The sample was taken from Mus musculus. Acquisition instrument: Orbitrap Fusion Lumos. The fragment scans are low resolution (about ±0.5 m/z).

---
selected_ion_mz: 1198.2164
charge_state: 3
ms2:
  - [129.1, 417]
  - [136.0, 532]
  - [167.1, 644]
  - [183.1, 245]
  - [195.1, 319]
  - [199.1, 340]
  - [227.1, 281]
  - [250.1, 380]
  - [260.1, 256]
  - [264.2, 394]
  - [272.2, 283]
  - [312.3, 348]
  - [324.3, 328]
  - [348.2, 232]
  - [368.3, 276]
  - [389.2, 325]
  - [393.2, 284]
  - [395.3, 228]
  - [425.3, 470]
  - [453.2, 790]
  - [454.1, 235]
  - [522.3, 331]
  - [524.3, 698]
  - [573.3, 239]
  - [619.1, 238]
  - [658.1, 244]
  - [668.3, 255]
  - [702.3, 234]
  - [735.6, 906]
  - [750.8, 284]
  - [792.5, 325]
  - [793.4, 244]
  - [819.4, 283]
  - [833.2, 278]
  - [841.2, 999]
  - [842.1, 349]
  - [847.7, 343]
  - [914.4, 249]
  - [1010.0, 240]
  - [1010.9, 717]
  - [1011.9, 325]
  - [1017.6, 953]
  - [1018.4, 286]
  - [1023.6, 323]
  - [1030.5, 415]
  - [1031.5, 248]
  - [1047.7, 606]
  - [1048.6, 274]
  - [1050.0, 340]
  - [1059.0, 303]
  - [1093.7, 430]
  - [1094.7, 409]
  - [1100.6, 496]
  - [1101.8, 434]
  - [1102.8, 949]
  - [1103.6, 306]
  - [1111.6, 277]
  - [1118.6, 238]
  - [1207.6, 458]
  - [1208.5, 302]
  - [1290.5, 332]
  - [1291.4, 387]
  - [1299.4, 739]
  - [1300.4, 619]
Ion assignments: -
Proposed peptide: no peptide assigned